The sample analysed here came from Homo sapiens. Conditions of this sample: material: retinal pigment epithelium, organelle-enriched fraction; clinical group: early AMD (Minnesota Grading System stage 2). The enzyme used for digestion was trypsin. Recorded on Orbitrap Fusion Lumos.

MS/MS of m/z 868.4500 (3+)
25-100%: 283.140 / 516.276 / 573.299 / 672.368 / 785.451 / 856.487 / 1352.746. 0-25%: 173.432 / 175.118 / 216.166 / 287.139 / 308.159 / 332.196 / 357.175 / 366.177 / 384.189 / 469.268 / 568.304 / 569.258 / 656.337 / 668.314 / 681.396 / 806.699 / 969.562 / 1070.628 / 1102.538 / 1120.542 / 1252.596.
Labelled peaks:
int(PGQ): 283.140
y4: 332.196
int(LQD): 357.175
int(PGQT): 384.189
y6: 516.276
int(PGQTLA): 568.304
b5-18: 569.258
y7: 573.299
b6-18: 668.314
y8: 672.368
y9: 785.451
y10: 856.487
y11: 969.562
y12: 1070.628
b10-18: 1102.538
b10: 1120.542
y15: 1352.746
Call: ETLQDVSFTVMPGQTLALVGPSGAGK (prob. 90%)
Calculated monoisotopic mass: 2602.3313 Da; Precursor mass error: -1.2 ppm; Share of listed intensity explained: 80%; Bonds covered: 10 of 25; Protein match: ATP-binding cassette sub-family B member 6 (ABCB6, Q9NP58); Position in protein: 604-629; Taxon: Homo sapiens; Neutral mass: 2602.328 Da